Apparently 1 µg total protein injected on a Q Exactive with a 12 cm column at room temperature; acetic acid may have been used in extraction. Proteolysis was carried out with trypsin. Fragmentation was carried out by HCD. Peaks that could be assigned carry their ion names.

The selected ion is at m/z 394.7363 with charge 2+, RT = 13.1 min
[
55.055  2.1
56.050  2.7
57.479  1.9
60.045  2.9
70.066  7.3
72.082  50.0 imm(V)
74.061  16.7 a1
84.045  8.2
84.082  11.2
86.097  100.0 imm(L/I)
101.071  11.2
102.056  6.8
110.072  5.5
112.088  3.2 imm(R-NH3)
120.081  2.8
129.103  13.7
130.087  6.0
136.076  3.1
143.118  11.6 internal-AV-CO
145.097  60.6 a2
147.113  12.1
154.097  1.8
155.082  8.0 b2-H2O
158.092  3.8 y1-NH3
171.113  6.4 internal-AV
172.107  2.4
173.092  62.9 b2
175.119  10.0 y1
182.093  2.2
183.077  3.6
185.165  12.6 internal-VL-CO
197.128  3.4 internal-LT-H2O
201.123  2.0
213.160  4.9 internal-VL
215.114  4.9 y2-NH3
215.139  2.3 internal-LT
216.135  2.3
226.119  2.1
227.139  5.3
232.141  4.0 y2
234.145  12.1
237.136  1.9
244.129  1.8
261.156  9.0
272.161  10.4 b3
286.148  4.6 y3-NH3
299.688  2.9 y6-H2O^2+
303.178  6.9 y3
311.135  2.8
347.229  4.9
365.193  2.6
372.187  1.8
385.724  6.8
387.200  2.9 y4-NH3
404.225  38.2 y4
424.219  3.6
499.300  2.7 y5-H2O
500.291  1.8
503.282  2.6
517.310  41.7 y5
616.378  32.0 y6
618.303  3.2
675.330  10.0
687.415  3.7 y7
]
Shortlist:
#1 TAVLTAGR, probability 99%
Modified residues: none; Calculated monoisotopic mass: 787.4552 Da; Error: +3.6 ppm